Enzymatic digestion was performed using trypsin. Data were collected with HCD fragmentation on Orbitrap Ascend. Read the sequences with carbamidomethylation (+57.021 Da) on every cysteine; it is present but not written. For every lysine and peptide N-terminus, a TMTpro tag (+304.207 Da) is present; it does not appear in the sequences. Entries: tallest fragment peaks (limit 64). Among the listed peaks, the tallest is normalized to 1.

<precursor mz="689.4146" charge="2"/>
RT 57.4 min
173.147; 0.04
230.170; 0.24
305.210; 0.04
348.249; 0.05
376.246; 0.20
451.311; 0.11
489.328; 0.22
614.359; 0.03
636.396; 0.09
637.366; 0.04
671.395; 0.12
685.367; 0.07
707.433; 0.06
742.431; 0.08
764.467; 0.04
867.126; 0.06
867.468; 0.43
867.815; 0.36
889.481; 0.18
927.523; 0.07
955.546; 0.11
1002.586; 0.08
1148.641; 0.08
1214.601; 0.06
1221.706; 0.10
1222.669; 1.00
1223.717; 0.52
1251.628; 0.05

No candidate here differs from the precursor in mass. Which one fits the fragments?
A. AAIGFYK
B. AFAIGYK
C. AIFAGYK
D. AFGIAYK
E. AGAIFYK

Best fit: C

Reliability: very strong
Fragment matches: {"451.311": "y1 +K", "671.395": "y3 +GY", "742.431": "y4 +A", "1002.586": "y6 +IF", "376.246": "b1 +A", "489.328": "b2 +I", "636.396": "b3 +F", "707.433": "b4 +A", "927.523": "b6 +GY", "348.249": "a1", "305.210": "tag ion"}